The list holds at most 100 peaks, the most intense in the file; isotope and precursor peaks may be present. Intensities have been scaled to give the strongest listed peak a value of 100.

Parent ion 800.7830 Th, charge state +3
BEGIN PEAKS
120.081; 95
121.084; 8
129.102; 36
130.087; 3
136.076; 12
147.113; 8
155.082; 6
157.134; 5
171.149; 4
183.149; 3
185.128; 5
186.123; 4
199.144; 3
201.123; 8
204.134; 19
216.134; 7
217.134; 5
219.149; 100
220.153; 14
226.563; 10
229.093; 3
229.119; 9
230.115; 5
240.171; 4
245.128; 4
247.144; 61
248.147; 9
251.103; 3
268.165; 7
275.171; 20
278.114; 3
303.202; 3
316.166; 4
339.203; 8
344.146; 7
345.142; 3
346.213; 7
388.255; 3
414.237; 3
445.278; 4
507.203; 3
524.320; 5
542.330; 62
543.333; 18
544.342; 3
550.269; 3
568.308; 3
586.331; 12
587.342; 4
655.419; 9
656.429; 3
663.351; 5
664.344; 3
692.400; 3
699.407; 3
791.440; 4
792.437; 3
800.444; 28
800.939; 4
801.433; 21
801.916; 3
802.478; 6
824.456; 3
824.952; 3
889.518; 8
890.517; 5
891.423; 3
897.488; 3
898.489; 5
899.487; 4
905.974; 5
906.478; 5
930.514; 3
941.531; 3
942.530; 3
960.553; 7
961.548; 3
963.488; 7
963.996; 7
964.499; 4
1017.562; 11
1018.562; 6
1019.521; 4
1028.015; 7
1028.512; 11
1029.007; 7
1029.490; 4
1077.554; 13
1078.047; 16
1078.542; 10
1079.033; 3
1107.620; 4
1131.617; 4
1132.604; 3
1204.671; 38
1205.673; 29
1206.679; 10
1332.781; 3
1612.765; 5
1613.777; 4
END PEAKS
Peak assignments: 147.113 [y1 +K] | 204.134 [y2 +G] | 303.202 [y3 +V] | 692.400 [y6 +LEF] | 1017.562 [y9 +PDI] | 1131.617 [y10 +N] | 230.115 [b2 +TQ] | 345.142 [b3 +D] | 699.407 [b6 +KLI] | 941.531 [b8 +LE] | 129.102 [y1-H2O] | 130.087 [y1-NH3] | 186.123 [y2-H2O] | 568.308 [b5-H2O] | 120.081 [Imm-F] | 121.084 [Imm-F 13C] | 942.530 [b8 13C] | 1018.562 [y9 13C]
Suggested sequence: TQDKLILELSKNPDILEFVGK (99%)
Modifications: none
Elemental formula: C109H182N26O34
Theoretical neutral mass: 2399.3312 Da
Backbone bonds with an ion: 10 of 20
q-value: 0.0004
Protein's organism: Fervidobacterium pennivorans
Order not shown by the fragments: T1-Q2, K4-I6, L7-E8, L9-K11, P13-I15, L16-F18

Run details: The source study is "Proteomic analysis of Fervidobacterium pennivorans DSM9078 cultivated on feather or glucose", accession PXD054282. The analysed material came from Fervidobacterium pennivorans DSM 9078. Recorded for this sample: strain: DSM 9078; genome: CP003260. Proteins were digested with trypsin. Instrument used: Orbitrap Exploris 480.